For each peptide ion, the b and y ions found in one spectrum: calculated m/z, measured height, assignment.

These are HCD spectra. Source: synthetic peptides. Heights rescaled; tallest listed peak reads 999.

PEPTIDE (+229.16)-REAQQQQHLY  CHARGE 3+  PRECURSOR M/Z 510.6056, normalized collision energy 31
182.081 / 40 [y1]
295.165 / 70 [y2]
421.738 / 40 [b5²⁺]
432.224 / 20 [y3]
485.767 / 160 [b6²⁺]
549.796 / 999 [b7²⁺]
618.326 / 719 [b8²⁺]
674.868 / 20 [b9²⁺]
688.341 / 10 [y5]
970.527 / 30 [b6]
1098.585 / 90 [b7]

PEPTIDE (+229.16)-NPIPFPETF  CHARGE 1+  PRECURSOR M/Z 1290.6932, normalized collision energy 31
267.134 / 30 [y2]
344.213 / 420 [b1]
441.266 / 420 [b2]
493.229 / 320 [y4]
554.350 / 999 [b3]
640.298 / 40 [y5]
651.403 / 40 [b4]
737.350 / 180 [y6]
798.471 / 230 [b5]
850.435 / 10 [y7]
947.487 / 40 [y8]
1024.567 / 30 [b7]
1125.614 / 20 [b8]

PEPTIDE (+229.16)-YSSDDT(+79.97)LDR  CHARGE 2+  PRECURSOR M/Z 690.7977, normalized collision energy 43
175.119 / 999 [y1]
290.146 / 90 [y2]
393.234 / 190 [b1]
403.230 / 120 [y3]
480.266 / 110 [b2]
567.298 / 100 [b3]
682.325 / 320 [b4]
797.352 / 260 [b5]

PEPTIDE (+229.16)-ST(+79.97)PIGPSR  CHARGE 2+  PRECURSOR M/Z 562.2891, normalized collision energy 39
175.119 / 220 [y1]
317.202 / 90 [b1]
359.204 / 50 [y3]
416.225 / 180 [y4]
498.216 / 150 [b2]
626.362 / 999 [y6]
708.353 / 40 [b4]
765.375 / 20 [b5]

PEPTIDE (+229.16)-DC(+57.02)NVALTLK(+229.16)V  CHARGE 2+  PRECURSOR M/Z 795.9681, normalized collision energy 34
118.086 / 30 [y1]
345.197 / 999 [b1]
475.344 / 659 [y2]
505.228 / 260 [b2]
588.428 / 320 [y3]
619.271 / 669 [b3]
689.476 / 519 [y4]
718.339 / 719 [b4]
737.429 / 879 [b9²⁺]
789.376 / 799 [b5]
802.560 / 350 [y5]
873.597 / 470 [y6]
902.460 / 539 [b6]
972.665 / 100 [y7]
1003.508 / 300 [b7]
1116.592 / 160 [b8]
1246.739 / 110 [y9]

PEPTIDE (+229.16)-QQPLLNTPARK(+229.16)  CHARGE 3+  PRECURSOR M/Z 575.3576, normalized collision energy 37
350.737 / 115 [y4²⁺]
358.229 / 519 [b1]
376.276 / 288 [y1]
401.261 / 58 [y5²⁺]
458.282 / 192 [y6²⁺]
486.287 / 980 [b2]
514.824 / 58 [y7²⁺]
571.366 / 58 [y8²⁺]
583.340 / 38 [b3]
619.893 / 941 [y9²⁺]
683.922 / 999 [y10²⁺]
696.424 / 461 [b4]
700.467 / 135 [y4]
801.514 / 58 [y5]
809.508 / 250 [b5]
915.557 / 173 [y6]
923.551 / 211 [b6]
1024.599 / 96 [b7]
1028.641 / 96 [y7]
1141.725 / 58 [y8]
1192.689 / 58 [b9]
1238.778 / 346 [y9]
1348.790 / 19 [b10]
1366.837 / 38 [y10]

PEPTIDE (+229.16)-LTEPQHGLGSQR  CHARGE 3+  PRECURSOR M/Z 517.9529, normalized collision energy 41
175.119 / 260 [y1]
303.178 / 30 [y2]
343.254 / 210 [b1]
377.701 / 140 [y7²⁺]
390.210 / 20 [y3]
444.302 / 300 [b2]
447.231 / 210 [y4]
468.261 / 30 [b6²⁺]
490.257 / 40 [y9²⁺]
496.772 / 60 [b7²⁺]
560.315 / 170 [y5]
573.345 / 999 [b3]
617.337 / 849 [y6]
670.397 / 110 [b4]
754.395 / 300 [y7]
798.456 / 290 [b5]
882.454 / 40 [y8]
979.507 / 50 [y9]